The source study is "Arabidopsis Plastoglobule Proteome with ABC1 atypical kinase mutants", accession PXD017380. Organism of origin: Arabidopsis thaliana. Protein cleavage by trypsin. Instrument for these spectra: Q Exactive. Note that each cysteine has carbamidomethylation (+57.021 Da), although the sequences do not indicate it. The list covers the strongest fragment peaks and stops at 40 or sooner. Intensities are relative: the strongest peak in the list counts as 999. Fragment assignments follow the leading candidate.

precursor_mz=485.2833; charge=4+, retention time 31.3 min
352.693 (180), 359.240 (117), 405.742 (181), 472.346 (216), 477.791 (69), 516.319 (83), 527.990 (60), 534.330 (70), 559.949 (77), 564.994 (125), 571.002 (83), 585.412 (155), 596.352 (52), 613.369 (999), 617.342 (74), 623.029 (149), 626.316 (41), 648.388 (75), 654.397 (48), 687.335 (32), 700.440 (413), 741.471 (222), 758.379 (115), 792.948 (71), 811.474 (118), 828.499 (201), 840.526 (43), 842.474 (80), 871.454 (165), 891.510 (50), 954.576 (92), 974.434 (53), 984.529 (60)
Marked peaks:
- 516.319: y4
- 613.369: y5 +P
- 741.471: y6 +K
- 840.526: y7 +V
- 954.576: y8 +N
- 477.791: y8²⁺
- 534.330: y9²⁺ +I
- 648.388: y11²⁺ +DI
- 623.029: y16³⁺
- 758.379: b7
- 871.454: b8 +I
- 984.529: b9 +I
- 596.352: y5-NH3
- 626.316: b6-NH3
Assignment: AKES[Formyl]AKDIINVKPLIDR
Confidence in the match: very low, 30%
Other contenders: AKESAK[Formyl]DIINVKPLIDR, very low, 30%; AK[Formyl]ESAKDIINVKPLIDR, very low, 20%; [Formyl]-AKESAKDIINVKPLIDR, very low, 5%
Too few site-determining ions to place the modification firmly.
Precursor neutral mass: 1937.104 Da